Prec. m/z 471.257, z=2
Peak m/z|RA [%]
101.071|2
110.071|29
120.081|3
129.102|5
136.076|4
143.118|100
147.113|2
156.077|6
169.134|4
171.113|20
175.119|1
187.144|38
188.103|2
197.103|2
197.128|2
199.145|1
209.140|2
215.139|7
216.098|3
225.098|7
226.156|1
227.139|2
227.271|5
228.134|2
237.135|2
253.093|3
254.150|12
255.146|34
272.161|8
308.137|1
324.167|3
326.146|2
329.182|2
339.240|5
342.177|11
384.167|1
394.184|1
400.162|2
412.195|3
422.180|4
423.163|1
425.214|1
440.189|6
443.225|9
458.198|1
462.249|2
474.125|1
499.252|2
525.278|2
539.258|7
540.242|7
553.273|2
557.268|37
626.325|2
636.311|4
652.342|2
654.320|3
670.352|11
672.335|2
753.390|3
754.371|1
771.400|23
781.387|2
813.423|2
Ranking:
- GITINTSHV (near certain, 99%)
PTMs: none
Formula: C40H68N12O14
Precursor neutral mass: 940.499 Da
Specificity: one end was not made by the enzyme
Order taken from the database: G1-I2, H8-V9
Marked peaks: 110.071 immonium H; 143.118 a2; 171.113 b2; 187.144 internal IT-CO; 188.103 internal NT-CO; 197.103 internal SH-CO; 197.128 internal IT-H2O; 215.139 internal IT; 216.098 internal NT; 225.098 internal SH; 228.134 internal IN; 237.135 y2-H2O; 254.150 b3-H2O; 255.146 y2; 272.161 b3; 308.137 internal TSH-H2O; 324.167 y3-H2O; 326.146 internal TSH; 329.182 internal TIN; 342.177 y3; 425.214 y4-H2O; 440.189 internal NTSH; 443.225 y4; 462.249 precursor-H2O++; 539.258 y5-H2O; 540.242 y5-NH3; 557.268 y5; 652.342 y6-H2O; 670.352 y6; 753.390 y7-H2O; 754.371 y7-NH3; 771.400 y7

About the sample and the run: Cleavage enzyme: trypsin. Fragmentation mode: HCD.